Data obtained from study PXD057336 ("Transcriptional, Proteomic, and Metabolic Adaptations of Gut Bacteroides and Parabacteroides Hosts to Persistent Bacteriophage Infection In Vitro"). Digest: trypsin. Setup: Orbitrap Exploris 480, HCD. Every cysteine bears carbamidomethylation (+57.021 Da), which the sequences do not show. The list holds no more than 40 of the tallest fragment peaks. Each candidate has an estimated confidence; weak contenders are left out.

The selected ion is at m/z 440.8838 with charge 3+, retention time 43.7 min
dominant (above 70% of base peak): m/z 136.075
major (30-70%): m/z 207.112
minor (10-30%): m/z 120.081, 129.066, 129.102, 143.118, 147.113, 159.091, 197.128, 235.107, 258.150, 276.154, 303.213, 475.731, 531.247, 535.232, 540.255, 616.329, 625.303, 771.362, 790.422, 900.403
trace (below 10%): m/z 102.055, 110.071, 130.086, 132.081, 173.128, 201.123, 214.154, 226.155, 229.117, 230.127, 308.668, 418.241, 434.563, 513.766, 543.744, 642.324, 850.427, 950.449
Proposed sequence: AGIECCVIDKR, 0.99
Modified residues: only the fixed ones; Elemental formula: C53H93N17O18S2; Error: -2.3 ppm; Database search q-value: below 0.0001; Residues the ladder does not order: C6-I8, K10-R11
Interpreted peaks: [(102.06, "immonium E"), (129.07, "b2"), (214.15, "a3"), (303.21, "y2"), (418.24, "y3"), (475.73, "y7^2+"), (531.25, "y8-H2O^2+"), (540.26, "y8^2+"), (625.30, "y10^2+"), (790.42, "y6"), (950.45, "y7")]